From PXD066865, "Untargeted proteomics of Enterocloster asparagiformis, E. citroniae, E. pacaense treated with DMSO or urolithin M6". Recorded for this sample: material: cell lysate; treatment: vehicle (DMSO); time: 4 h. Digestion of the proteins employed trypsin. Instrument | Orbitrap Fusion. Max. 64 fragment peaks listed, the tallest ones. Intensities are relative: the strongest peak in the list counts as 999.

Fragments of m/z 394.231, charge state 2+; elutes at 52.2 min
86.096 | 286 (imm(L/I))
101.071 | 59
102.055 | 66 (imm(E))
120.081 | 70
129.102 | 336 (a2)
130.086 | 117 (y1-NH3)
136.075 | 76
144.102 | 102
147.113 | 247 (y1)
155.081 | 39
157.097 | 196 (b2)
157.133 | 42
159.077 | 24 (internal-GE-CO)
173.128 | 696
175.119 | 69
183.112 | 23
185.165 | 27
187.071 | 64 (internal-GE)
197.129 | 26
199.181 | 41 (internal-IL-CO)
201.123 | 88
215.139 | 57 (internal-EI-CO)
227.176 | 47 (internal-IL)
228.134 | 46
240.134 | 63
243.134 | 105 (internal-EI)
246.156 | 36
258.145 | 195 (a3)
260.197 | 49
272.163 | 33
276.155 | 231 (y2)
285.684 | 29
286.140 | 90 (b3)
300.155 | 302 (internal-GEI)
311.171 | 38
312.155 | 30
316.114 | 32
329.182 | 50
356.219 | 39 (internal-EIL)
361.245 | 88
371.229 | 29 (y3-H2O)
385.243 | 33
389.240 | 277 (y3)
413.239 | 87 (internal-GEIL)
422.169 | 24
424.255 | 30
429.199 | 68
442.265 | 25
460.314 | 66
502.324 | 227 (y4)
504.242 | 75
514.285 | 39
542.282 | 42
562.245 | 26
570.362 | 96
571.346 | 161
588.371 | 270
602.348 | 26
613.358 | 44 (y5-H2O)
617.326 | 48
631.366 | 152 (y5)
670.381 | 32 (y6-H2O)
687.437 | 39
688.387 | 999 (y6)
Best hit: VGEILEK - confident
PTMs: none
Chemical formula: C35H62N8O12
Matched intensity: 60%
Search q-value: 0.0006
Source protein: ABC transporter, solute-binding protein (CLOSTASPAR_04890, C0D6J3)
Location: 94-100
Observed mass: 786.447 Da
Order taken from the database: none